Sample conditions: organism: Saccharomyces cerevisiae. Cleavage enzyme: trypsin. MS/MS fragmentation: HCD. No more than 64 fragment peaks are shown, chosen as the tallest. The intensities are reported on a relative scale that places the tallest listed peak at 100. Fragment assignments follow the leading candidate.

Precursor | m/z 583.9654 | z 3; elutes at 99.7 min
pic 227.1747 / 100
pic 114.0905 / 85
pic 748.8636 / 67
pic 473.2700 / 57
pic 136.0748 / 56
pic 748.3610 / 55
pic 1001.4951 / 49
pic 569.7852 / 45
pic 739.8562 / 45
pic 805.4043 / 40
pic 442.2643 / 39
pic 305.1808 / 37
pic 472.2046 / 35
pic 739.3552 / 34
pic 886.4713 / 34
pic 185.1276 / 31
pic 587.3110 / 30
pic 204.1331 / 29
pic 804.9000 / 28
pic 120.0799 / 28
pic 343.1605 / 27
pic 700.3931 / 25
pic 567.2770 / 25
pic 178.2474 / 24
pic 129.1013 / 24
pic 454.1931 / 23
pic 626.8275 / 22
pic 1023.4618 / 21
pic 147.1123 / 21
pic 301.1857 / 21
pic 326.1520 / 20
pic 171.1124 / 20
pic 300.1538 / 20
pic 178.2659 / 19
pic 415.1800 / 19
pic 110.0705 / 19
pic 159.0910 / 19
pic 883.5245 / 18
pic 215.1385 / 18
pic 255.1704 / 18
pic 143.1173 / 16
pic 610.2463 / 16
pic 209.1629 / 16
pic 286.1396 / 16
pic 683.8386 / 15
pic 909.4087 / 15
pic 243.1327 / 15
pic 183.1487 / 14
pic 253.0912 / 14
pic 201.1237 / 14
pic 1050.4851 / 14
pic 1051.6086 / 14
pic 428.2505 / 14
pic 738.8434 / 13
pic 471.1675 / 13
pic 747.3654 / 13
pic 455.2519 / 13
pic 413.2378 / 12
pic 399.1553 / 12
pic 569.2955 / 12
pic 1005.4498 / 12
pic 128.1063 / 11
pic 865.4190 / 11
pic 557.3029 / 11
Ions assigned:
m/z 147.1123: y1
m/z 204.1331: y2
m/z 305.1808: y3
m/z 473.2700: y5
m/z 587.3110: y6
m/z 700.3931: y7
m/z 886.4713: y8
m/z 1001.4951: y9
m/z 569.7852: y10(2+)
m/z 683.8386: y12(2+)
m/z 748.3610: y13(2+)
m/z 804.9000: y14(2+)
m/z 255.1704: b2
m/z 1050.4851: b8
m/z 129.1013: y1-18
m/z 569.2955: y6-18
m/z 739.3552: y13-18(2+)
m/z 739.8562: y13-17(2+)
m/z 114.0905: a1
m/z 227.1747: a2
m/z 215.1385: int. IE-28
m/z 243.1327: int. IE
m/z 253.0912: int. HD
m/z 110.0705: immonium H
m/z 159.0910: immonium W
m/z 748.8636: y13(2+) 13C
m/z 805.4043: y14(2+) 13C
Putative peptide: [Acetyl]-VIEDLHDWINPATGK (0.80); alternatively something unlisted (0.20)
Observed mass: 1748.874 Da